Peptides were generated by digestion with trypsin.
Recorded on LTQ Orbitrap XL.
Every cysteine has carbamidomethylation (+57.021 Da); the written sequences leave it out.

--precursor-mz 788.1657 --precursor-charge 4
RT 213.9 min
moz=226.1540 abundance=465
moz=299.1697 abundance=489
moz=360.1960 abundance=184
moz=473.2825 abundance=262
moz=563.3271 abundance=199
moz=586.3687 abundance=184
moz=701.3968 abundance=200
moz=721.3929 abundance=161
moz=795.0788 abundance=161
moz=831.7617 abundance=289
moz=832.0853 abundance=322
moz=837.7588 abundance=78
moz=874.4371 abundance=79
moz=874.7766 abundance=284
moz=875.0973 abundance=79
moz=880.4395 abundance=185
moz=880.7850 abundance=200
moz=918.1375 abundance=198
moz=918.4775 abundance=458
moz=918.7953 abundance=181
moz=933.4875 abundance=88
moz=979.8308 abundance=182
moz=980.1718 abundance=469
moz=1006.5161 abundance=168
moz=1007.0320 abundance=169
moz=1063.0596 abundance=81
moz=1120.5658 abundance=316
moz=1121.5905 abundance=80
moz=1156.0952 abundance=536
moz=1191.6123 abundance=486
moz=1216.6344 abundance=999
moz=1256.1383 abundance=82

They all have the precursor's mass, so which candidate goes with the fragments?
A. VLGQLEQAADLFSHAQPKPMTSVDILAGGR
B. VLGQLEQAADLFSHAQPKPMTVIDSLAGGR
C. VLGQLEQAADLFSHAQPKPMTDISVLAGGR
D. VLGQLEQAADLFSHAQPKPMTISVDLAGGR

Result: A, VLGQLEQAADLFSHAQPKPMTSVDILAGGR. b and y ions that find a matching peak: 14 for A, 12 for B, 12 for C and 12 for D.

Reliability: 0.90
Annotation: y_12 = 1216.6344; y_22(2+) = 1156.0952; int. LGQ = 299.1697; y_23(2+) = 1191.6123; y_28(3+) iso1 = 980.1718; int. PK = 226.1540; y_26(3+) iso1 = 918.4775; y_21(2+) = 1120.5658; y_5 = 473.2825; y_7 = 701.3968; y_26(3+) = 918.1375; y_25(3+) = 880.4395; y_4 = 360.1960; y_6 = 586.3687; y_28(3+) = 979.8308; b_19-H2O(2+) = 1007.0320; y_19(2+) = 1006.5161; y_14(2+) = 721.3929; y_20(2+) = 1063.0596; b_11-NH3 = 1121.5905